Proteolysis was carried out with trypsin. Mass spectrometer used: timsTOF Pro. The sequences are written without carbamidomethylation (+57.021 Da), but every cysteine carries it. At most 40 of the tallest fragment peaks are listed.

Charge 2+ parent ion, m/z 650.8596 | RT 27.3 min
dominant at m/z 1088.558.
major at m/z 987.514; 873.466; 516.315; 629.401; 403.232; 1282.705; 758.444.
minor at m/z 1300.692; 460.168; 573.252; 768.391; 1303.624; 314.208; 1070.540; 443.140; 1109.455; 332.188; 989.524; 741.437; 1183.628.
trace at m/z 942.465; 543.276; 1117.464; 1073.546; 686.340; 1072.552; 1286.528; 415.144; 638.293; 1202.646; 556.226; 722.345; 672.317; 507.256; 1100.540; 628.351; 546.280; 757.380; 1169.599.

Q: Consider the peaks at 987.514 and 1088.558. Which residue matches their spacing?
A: The separation is 101.044, consistent with threonine (T) at residue mass 101.048.

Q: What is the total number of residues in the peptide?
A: 12 residues in total.

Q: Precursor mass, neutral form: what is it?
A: The value is 1299.705 Da, the product of (m/z − 1.00728) and 2.

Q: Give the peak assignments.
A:
332.188,y3+ +NAK
403.232,y4+ +A
516.315,y5+ +I
629.401,y6+ +I
758.444,y7+ +E
873.466,y8+ +D
987.514,y9+ +N
1088.558,y10+ +T
314.208,b3+ +VIT
543.276,b5+ +ND
672.317,b6+ +E
1070.540,y10-H2O+
1183.628,y11-H2O+
768.391,b7-NH3+
460.168,int. TNDE

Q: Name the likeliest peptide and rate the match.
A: {"VITNDEIIANAK": "almost certain, 99%"}